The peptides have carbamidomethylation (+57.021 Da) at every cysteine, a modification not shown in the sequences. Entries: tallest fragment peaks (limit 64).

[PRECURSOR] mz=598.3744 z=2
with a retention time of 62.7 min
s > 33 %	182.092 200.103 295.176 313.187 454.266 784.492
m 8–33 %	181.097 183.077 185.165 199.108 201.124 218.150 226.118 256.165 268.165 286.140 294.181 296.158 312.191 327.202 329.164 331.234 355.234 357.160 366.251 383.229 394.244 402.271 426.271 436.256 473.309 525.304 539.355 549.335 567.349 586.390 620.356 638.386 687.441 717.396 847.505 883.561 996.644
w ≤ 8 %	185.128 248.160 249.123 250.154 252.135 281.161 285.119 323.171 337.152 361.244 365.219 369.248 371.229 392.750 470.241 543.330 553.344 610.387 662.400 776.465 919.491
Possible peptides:
* QALVPTLAALAK: high, 99%
Elemental formula: C55H98N14O15
Calculated mass: 1194.7336 Da
Precursor mass error: +0.5 ppm
Intensity explained: 69%
Bonds covered: 9 of 11
Protein: Uncharacterized protein (LMXM_13_1050, E9APC9)
Position in protein: 194-205
Observed mass: 1194.734 Da
Residues whose order the peaks leave open: Q1-A2, A11-K12
Ion assignments: 218.15 is y2 | 331.23 is y3 | 402.27 is y4 | 473.31 is y5 | 586.39 is y6 | 687.44 is y7 | 784.49 is y8 | 392.75 is y8^2 | 883.56 is y9 | 996.64 is y10 | 200.10 is b2 | 313.19 is b3 | 201.12 is y2-17 | 182.09 is b2-18 | 183.08 is b2-17 | 295.18 is b3-18 | 296.16 is b3-17 | 394.24 is b4-18 | 776.47 is b8-18 | 847.51 is b9-18 | 181.10 is internal-PT-18 | 185.13 is internal-AL | 199.11 is internal-PT | 256.17 is internal-LAA | 294.18 is internal-PTL-18 | 312.19 is internal-PTL | 327.20 is internal-AALA | 369.25 is internal-LAAL | 383.23 is internal-PTLA | 454.27 is internal-PTLAA | 567.35 is internal-PTLAAL

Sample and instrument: Organism: Leishmania mexicana MHOM/GT/2001/U1103. The sample: strain: MHOM/GT/2001/U1103 Cas9 T7; material: flagellar skeletons (axonemes) of promastigotes; genotype: parental (Cas9 T7); extract: detergent- and salt-insoluble flagellar skeleton fraction. The protease here was trypsin. Setup: Q Exactive, HCD.